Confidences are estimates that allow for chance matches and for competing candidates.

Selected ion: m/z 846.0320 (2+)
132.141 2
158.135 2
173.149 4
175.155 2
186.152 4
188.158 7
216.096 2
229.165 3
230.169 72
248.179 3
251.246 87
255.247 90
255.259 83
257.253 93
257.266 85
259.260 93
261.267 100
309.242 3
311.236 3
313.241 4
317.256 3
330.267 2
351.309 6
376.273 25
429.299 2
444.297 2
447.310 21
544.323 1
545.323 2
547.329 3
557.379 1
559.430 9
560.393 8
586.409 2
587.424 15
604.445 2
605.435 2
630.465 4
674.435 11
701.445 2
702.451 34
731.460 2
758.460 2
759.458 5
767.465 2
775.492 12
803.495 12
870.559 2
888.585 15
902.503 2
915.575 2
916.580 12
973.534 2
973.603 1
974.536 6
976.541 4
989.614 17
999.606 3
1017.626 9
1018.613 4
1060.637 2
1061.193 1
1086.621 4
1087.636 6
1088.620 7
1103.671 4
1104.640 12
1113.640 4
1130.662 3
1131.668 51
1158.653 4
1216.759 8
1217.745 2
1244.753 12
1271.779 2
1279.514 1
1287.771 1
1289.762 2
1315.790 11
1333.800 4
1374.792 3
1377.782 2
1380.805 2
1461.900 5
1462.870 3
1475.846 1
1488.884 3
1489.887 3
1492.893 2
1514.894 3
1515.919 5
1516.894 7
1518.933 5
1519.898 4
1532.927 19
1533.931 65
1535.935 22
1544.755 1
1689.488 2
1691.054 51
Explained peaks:
ion	m/z
whole tag	230.169
y1	376.273
y2-H2O	429.299
y2	447.310
a1	559.430
y3	560.393
b1	587.424
y4	674.435
b2	702.451
y5-NH3	758.460
b3	803.495
y6-H2O	870.559
a4	888.585
b4	916.580
y7	989.614
b5	1017.626
y8-H2O	1086.621
a6	1103.671
y8	1104.640
b6	1131.668
a7	1216.759
b7	1244.753
b8	1315.790
p	1691.054
Proposed peptide: [TMT6plex]-K[TMT6plex]DTLTNIAK[TMT6plex]
P(correct): 99%
Other possibilities: none
Monoisotopic mass: 1690.0598 Da
Mass error: -6.1 ppm
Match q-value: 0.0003
From protein: Oligomycin sensitivity conferral protein (MGAL_10B052237, A0A8B6F8A8)
Protein's organism: Mytilus galloprovincialis

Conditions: The sample was prepared from Mytilus galloprovincialis. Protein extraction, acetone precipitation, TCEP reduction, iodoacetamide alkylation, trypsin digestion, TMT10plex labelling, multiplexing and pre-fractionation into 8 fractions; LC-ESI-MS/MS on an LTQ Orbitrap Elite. Sample details: material: oocytes; multiplexed conditions: seawater control, DMSO 1.5 M, ethylene glycol 1.5 M, each cryoprotectant with flash freezing or monitored slow freezing; fraction: 7. For digestion, trypsin was used. The instrument was LTQ Orbitrap Elite.